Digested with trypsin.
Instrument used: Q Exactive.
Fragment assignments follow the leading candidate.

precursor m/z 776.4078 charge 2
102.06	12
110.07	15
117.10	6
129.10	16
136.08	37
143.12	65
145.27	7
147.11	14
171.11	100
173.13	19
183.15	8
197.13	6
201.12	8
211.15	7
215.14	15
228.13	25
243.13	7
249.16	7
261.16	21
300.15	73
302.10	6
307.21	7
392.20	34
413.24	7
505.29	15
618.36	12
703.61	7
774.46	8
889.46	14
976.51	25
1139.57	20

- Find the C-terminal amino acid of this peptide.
  That is lysine (K).

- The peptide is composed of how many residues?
  Its length is 14 residues.

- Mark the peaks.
  147.11 -> y1 | 261.16 -> y2 | 392.20 -> y3 | 505.29 -> y4 | 618.36 -> y5 | 774.46 -> y7 | 889.46 -> y8 | 976.51 -> y9 | 1139.57 -> y10 | 171.11 -> b2 | 300.15 -> b3 | 413.24 -> b4 | 129.10 -> y1-H2O | 143.12 -> a2 | 215.14 -> internal-LE-CO | 243.13 -> internal-LE | 102.06 -> E immonium | 136.08 -> Y immonium

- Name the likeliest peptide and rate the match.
  GLELYSN(deam)GVLIMNK (good)

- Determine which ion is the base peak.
  The peak at m/z 171.11 is b2: the first 2 residues (GL), charge 1+.